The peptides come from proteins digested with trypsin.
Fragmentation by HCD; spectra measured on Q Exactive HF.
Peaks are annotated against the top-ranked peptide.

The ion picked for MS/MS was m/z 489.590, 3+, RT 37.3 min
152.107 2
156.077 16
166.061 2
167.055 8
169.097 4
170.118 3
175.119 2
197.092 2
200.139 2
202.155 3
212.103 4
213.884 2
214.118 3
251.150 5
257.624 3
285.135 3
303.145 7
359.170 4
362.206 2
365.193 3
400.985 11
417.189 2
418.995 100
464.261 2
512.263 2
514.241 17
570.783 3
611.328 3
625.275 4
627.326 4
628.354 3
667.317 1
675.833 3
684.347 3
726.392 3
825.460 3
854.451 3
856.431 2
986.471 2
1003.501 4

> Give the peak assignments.
156.08 is y1 | 197.09 is b2-NH3 | 214.12 is b2 | 257.62 is y4 2+ | 285.14 is y2-H2O | 303.15 is y2 | 359.17 is PNF internal | 365.19 is NLH internal | 417.19 is y3 | 464.26 is b4 | 512.26 is NLHF internal | 514.24 is y4 | 570.78 is y8 2+ | 611.33 is b5 | 625.28 is y5-NH3 | 627.33 is y9 2+ | 675.83 is y10-NH3 2+ | 684.35 is y10 2+ | 825.46 is b6 | 856.43 is y6 | 986.47 is y7-NH3 | 1003.50 is y7

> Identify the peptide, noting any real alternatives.
VNLHFK[hydroxyisobutyryl]QPNFH
Posterior probability: 90%

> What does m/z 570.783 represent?
m/z 570.783 represents y8 2+, namely the last 8 residues (HFKQPNFH), charge 2+.